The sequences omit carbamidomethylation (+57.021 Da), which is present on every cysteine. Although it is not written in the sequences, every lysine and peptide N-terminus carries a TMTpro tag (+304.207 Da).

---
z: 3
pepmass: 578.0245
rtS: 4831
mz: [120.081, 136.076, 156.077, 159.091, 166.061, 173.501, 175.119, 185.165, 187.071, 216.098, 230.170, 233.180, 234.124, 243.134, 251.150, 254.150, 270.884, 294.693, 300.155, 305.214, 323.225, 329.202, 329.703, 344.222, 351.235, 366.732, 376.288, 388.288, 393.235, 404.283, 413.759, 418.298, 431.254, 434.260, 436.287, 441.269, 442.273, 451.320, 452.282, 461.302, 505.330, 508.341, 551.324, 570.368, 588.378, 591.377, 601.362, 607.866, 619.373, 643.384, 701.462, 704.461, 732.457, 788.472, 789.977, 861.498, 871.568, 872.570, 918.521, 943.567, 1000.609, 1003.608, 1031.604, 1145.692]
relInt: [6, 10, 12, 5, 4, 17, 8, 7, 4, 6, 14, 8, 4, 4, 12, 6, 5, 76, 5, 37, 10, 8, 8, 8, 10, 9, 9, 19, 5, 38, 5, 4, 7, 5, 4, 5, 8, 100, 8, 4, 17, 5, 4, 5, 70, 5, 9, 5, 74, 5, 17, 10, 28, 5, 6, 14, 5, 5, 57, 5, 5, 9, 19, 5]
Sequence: VTNIEGLLHK
Confidence in the match: 0.99
PTMs: only the fixed ones; Calculated monoisotopic mass: 1731.0540 Da; Error: -1.3 ppm; Cleavages seen: 9 of 9; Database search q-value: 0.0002; Source protein: Copper-transporting ATPase 1 (Atp7a, P70705); Position in protein: 1115-1124; Observed mass: 1731.052 Da
Marked peaks:
y(1)	451.320
y(2)^2	294.693
b(3)	619.373
y(2)	588.378
b(6)	918.521
b(1)	404.283
tag ion	305.214
b(4)	732.457
b(7)	1031.604
y(3)	701.462
b(2)	505.330
b(5)	861.498
LH internal	251.150
y(3)^2	351.235
a(4)	704.461
b(3)-H2O	601.362
a(1)	376.288
a(7)	1003.608
TN internal	216.098
y(6)	1000.609
IEG internal	300.155
y(5) M+1	872.570
y(5)	871.568
a(3)	591.377
y(2)-H2O	570.368
IE internal	243.134
EG internal	187.071
y(5)^2	436.287

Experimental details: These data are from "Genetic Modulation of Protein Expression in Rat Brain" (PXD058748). Sample species: Rattus norvegicus. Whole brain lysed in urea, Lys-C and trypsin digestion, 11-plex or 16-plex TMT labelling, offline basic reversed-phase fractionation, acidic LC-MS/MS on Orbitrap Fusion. The sample: material: whole brain. Digestion of the proteins employed trypsin. Acquisition details: instrument Orbitrap Fusion, fragmentation HCD.